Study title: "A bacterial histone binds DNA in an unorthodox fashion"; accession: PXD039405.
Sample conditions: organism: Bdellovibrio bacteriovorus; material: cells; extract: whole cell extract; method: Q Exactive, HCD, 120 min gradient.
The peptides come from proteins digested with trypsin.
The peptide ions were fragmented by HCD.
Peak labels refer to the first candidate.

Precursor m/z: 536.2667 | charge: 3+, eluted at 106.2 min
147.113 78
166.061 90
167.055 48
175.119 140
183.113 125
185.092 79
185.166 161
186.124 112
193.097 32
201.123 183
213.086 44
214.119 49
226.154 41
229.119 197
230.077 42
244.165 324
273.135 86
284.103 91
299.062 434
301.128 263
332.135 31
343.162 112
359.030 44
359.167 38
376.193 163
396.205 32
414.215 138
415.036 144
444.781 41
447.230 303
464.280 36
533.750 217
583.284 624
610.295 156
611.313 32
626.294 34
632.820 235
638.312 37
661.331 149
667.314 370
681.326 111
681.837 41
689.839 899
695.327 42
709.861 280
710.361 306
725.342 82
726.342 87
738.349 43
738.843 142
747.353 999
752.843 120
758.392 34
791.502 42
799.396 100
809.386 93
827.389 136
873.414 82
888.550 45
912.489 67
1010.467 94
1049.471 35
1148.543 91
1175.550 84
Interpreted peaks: no ion series assigned
Interpretation: no confident match
Precursor neutral mass: 1605.778 Da